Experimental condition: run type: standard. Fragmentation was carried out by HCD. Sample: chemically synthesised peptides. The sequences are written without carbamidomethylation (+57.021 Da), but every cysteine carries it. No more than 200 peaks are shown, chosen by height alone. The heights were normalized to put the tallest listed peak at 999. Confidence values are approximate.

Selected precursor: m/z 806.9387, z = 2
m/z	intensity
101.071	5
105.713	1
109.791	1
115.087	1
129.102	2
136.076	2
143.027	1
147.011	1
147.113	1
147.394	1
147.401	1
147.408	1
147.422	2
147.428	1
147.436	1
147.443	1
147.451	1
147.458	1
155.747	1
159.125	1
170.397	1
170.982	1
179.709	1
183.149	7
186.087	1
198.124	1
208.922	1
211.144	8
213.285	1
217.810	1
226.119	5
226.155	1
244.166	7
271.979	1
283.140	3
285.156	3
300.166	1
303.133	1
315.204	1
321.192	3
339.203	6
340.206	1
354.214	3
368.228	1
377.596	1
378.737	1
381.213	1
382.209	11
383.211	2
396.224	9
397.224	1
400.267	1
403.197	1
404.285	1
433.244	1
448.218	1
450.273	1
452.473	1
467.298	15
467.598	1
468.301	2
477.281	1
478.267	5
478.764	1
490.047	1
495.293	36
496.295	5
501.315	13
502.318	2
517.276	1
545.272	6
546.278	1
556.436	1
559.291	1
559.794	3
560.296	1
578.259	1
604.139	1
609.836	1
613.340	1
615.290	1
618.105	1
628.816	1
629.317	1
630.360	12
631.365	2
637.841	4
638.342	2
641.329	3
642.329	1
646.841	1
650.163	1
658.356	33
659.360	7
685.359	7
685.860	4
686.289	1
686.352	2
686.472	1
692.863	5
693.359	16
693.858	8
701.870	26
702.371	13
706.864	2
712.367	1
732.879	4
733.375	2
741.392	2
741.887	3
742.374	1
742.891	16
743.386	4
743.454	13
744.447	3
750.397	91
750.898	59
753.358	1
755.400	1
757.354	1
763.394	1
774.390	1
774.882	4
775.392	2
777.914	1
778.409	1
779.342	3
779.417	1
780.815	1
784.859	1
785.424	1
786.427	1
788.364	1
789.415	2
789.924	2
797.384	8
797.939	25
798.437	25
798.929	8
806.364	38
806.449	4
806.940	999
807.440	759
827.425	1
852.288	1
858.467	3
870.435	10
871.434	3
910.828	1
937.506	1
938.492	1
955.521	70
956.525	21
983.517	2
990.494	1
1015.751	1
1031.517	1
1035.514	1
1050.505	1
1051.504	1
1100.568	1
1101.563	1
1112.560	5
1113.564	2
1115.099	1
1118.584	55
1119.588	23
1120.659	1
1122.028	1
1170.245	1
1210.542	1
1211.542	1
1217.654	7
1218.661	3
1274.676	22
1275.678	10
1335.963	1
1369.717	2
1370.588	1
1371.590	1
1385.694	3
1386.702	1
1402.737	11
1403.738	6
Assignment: LPQGVYPDLETRPK
Confidence: near certain
Modifications: none
Molecular formula: C73H117N19O22
Theoretical neutral mass: 1611.8621 Da
Mass error: +0.5 ppm
Observed mass: 1611.863 Da
Order not fixed by the main ion series: none
Annotation: [(147.11, "y1"), (244.17, "y2"), (400.27, "y3"), (501.32, "y4"), (630.36, "y5"), (858.47, "y7"), (955.52, "y8"), (478.27, "y8^2"), (1118.58, "y9"), (559.79, "y9^2"), (1217.65, "y10"), (1274.68, "y11"), (637.84, "y11^2"), (1402.74, "y12"), (701.87, "y12^2"), (750.40, "y13^2"), (211.14, "b2"), (339.20, "b3"), (396.22, "b4"), (495.29, "b5"), (658.36, "b6"), (870.44, "b8"), (983.52, "b9"), (1112.56, "b10"), (1369.72, "b12"), (685.36, "b12^2"), (129.10, "y1-H2O"), (226.16, "y2-H2O"), (937.51, "y8-H2O"), (938.49, "y8-NH3"), (1100.57, "y9-H2O"), (1101.56, "y9-NH3"), (1385.69, "y12-NH3"), (692.86, "y12-H2O^2"), (693.36, "y12-NH3^2"), (741.39, "y13-H2O^2"), (741.89, "y13-NH3^2"), (321.19, "b3-H2O"), (477.28, "b5-H2O"), (641.33, "b6-NH3"), (183.15, "a2"), (368.23, "a4"), (467.30, "a5"), (797.94, "p-H2O^2"), (806.94, "p^2"), (186.09, "internal QG"), (198.12, "internal PQ-CO"), (226.12, "internal PQ"), (283.14, "internal PQG"), (285.16, "internal QGV"), (382.21, "internal PQGV"), (448.22, "internal QGVY"), (545.27, "internal PQGVY"), (642.33, "internal PQGVYP"), (712.37, "internal PDLETR"), (101.07, "immonium Q"), (136.08, "immonium Y"), (340.21, "b3 iso1"), (383.21, "internal PQGV iso1"), (397.22, "b4 iso1"), (468.30, "a5 iso1"), (496.30, "b5 iso1"), (502.32, "y4 iso1"), (546.28, "internal PQGVY iso1"), (560.30, "y9^2 iso1"), (631.37, "y5 iso1"), (638.34, "y11^2 iso1"), (659.36, "b6 iso1"), (685.86, "b12^2 iso1"), (693.86, "y12-NH3^2 iso1"), (702.37, "y12^2 iso1"), (750.90, "y13^2 iso1"), (798.44, "p-H2O^2 iso1"), (807.44, "p^2 iso1"), (871.43, "b8 iso1"), (956.53, "y8 iso1"), (1113.56, "b10 iso1"), (1119.59, "y9 iso1"), (1218.66, "y10 iso1"), (1275.68, "y11 iso1"), (1386.70, "y12-NH3 iso1"), (1403.74, "y12 iso1")]